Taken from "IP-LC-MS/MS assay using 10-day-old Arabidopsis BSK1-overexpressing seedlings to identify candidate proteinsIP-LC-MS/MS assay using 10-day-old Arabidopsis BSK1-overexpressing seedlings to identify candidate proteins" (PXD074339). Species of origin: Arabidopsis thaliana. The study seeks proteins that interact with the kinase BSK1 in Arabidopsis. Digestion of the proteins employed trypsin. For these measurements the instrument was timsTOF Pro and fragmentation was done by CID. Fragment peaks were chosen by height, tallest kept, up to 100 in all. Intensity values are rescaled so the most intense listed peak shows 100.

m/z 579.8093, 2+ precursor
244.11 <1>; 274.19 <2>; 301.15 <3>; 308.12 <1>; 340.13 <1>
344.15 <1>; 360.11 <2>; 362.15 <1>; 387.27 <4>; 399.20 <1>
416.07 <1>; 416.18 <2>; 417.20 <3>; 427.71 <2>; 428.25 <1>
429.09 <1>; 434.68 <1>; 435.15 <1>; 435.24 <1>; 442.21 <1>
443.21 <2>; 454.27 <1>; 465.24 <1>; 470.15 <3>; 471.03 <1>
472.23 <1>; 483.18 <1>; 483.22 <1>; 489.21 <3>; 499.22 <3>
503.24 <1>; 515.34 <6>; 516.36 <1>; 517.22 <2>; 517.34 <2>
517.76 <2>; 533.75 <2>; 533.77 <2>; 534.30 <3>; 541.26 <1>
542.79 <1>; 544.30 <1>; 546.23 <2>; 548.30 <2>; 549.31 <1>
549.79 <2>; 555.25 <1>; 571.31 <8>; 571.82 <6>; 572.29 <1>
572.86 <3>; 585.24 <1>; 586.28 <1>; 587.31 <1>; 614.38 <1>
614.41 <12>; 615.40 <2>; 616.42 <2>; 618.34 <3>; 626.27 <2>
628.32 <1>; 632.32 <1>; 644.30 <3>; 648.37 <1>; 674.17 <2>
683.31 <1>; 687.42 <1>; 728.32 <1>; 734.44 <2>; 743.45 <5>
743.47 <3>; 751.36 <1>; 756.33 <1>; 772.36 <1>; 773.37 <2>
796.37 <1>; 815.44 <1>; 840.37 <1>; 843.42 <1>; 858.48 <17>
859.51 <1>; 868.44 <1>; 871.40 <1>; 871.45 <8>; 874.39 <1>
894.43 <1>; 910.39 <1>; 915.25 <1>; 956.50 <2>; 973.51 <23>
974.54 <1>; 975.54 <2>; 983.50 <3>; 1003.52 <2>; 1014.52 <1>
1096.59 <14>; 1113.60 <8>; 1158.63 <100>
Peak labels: {"274.19": "y2", "387.27": "y3", "515.34": "y4", "614.41": "y5", "743.45": "y6", "858.48": "y7", "973.51": "y8", "301.15": "b2", "416.18": "b3", "644.30": "b5", "772.36": "b6", "571.31": "prec-NH3(2+)", "1158.63": "prec", "360.11": "internal DDE"}
Sequence: K(cam)DDEVQIVR
ID confidence: 80%
Competing matches: (cam)-KDDEVQIVR, 5%
From protein: Large ribosomal subunit protein uL24z (RPL26A, P51414) | Residues: 51-59 | Protein's organism: Arabidopsis thaliana | Observed mass: 1157.604 Da